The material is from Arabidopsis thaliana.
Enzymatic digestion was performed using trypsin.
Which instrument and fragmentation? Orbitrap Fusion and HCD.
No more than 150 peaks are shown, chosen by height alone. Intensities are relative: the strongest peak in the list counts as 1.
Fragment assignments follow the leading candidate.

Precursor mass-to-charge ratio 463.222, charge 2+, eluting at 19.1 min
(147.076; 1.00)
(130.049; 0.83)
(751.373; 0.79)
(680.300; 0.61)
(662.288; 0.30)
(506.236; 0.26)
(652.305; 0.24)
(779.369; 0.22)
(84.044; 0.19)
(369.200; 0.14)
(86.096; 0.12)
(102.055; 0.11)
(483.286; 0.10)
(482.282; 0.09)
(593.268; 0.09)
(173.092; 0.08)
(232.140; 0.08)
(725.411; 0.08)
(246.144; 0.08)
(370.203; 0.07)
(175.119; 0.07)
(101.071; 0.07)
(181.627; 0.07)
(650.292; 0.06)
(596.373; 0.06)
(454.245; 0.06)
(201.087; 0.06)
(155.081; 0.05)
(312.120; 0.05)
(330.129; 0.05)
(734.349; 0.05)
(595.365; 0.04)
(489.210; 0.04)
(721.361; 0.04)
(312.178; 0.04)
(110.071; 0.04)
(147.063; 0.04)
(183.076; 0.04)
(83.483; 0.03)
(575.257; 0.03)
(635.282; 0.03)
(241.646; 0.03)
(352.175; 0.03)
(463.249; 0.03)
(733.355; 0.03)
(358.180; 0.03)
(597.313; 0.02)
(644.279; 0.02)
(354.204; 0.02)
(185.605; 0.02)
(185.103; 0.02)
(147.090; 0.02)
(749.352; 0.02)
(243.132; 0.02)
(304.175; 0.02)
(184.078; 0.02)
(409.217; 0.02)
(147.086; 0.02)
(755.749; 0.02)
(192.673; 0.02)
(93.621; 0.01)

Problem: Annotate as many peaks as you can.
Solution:
* 147.076 = y1+
* 246.144 = y2+
* 304.175 = b2+
* 506.236 = b4+
* 593.268 = b5+
* 680.300 = b6+
* 779.369 = b7+
* 130.049 = y1-NH3+
* 489.210 = b4-NH3+
* 575.257 = b5-H2O+
* 662.288 = b6-H2O+
* 652.305 = a6+
* 751.373 = a7+
* 84.044 = Q-NH3 immonium
* 101.071 = Q immonium

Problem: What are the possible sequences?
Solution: RFSDSSVQ (prob. 98%)

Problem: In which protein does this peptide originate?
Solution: Heat shock 70 kDa protein 1 (HSP70-1, P22953), residues 80 to 87; it is shared, with other genes numbering 1.

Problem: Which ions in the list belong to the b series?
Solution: b2, b4, b5, b6 and b7.